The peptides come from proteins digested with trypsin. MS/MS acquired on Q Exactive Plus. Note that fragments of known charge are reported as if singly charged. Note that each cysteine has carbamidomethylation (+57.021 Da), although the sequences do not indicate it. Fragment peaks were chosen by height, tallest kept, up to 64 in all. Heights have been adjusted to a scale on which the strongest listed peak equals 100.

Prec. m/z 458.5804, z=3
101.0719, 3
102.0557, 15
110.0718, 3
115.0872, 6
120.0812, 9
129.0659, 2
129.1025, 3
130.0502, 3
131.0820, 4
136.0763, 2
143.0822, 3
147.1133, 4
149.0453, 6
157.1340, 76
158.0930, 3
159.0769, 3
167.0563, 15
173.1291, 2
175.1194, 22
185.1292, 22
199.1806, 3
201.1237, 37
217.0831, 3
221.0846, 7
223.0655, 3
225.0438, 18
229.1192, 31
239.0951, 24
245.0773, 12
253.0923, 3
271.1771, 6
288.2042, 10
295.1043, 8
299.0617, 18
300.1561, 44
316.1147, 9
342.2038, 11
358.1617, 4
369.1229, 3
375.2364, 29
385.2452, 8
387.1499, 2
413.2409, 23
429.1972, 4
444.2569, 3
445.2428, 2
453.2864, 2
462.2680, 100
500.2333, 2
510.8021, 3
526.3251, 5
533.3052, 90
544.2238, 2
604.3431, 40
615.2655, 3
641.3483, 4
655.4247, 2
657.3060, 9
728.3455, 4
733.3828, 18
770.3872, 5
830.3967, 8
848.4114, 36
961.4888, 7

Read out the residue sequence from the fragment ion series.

The precursor ion at m/z 458.5804 carries charge 3+, so its neutral mass is 1372.719 Da.

Reading from the C-terminal end, the y series starts at water plus a proton (19.018):
y1 175.1194: +156.1016 = R
y2 288.2042: +113.0848 = L/I
y3 375.2364: +87.0322 = S
y4 462.2680: +87.0316 = S
y5 533.3052: +71.0372 = A
y6 604.3431: +71.0379 = A
y7 733.3828: +129.0397 = E
y8 848.4114: +115.0286 = D
y9 961.4888: +113.0774 = L/I
What remains between the final y ion and the whole peptide (MH+)? 412.24 = an unresolved gap

Stepping through the b ions from the N-terminus, beginning from a proton (1.007):
b2 185.1292: +184.1219 = a gap that may be A + L/I (this step gives no order)
b3 300.1561: +115.0269 = D
b4 413.2409: +113.0848 = L/I
b5 526.3251: +113.0842 = L/I
b6 641.3483: +115.0232 = D

Putting the steps together: <184.1219>DLLDEAASSLR. This is not a full sequence. L stands for leucine or isoleucine, which have the same mass.

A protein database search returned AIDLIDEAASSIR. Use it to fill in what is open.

AI weighs 184.121, for the gap of 184.1219.
Total: 1372.720 Da calculated, 1372.719 Da from the precursor.

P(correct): 0.99
Annotated peaks: imm E = 102.0557, int. AA-CO = 115.0872, int. AS-CO = 131.0820, int. AA = 143.0822, a2 = 157.1340, y1-NH3 = 158.0930, int. AS = 159.0769, int. SI-CO = 173.1291, y1 = 175.1194, b2 = 185.1292, int. SI = 201.1237, int. DE-CO = 217.0831, int. ID = 229.1192, int. DE = 245.0773, y2-NH3 = 271.1771, y2 = 288.2042, b3 = 300.1561, int. DEA = 316.1147, int. IDL = 342.2038, int. IDE = 358.1617, y3 = 375.2364, a4 = 385.2452, int. DEAA = 387.1499, b4 = 413.2409, int. IDEA = 429.1972, y4-H2O = 444.2569, y4-NH3 = 445.2428, y4 = 462.2680, b5 = 526.3251, y5 = 533.3052, y6 = 604.3431, b6 = 641.3483, y7 = 733.3828, y8-H2O = 830.3967, y8 = 848.4114, y9 = 961.4888